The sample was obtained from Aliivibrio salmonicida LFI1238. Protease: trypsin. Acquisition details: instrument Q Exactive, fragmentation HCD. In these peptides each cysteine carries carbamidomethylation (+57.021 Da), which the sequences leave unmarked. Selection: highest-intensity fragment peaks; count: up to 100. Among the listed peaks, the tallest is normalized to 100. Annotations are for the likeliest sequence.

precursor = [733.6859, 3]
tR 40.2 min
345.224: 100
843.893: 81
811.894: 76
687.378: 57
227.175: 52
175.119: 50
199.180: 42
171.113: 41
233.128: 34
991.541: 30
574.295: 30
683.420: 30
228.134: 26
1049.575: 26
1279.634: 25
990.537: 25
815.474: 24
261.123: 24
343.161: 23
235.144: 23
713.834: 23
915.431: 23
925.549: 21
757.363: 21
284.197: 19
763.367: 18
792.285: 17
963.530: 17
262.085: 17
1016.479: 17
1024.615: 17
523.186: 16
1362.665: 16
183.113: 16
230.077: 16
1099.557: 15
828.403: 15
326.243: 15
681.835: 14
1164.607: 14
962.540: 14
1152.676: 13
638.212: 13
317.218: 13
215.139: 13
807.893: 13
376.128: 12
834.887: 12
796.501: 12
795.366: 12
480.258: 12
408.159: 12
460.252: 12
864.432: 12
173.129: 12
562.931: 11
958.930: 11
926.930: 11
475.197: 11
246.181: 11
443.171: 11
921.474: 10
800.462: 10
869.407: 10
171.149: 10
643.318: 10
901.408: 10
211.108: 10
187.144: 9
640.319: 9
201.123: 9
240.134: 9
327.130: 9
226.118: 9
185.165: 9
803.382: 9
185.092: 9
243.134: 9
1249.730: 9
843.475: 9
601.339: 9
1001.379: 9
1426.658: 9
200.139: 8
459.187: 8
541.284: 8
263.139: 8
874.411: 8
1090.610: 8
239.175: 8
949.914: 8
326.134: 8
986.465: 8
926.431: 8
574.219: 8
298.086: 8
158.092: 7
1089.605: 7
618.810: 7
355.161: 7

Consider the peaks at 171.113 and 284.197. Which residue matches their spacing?
Gap: 113.084 | Match: leucine or isoleucine (L/I) | Residue mass: 113.084

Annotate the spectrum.
175.12 y1, 345.22 y3, 460.25 y4, 574.30 y5, 687.38 y6, 815.47 y7, 962.54 y8, 1049.58 y9, 1164.61 y10, 1279.63 y11, 640.32 y11^2, 1426.66 y12, 713.83 y12^2, 795.37 y13^2, 843.89 y14^2, 901.41 y15^2, 171.11 b2, 284.20 b3, 158.09 y1-17, 1362.67 y12-64, 681.84 y12-64^2, 763.37 y13-64^2, 811.89 y14-64^2, 834.89 y14-18^2, 869.41 y15-64^2, 949.91 y16-17^2, 327.13 internal NDP, 343.16 internal IND, 408.16 internal PYM[Oxidation], 523.19 internal DPYM[Oxidation], 638.21 internal PYM[Oxidation]DD

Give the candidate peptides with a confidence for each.
GLINDPYM[Oxidation]DDSFKLNDGLR
Confidence: 99%

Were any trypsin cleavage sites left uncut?
Missed cleavage count: 1; located after K13.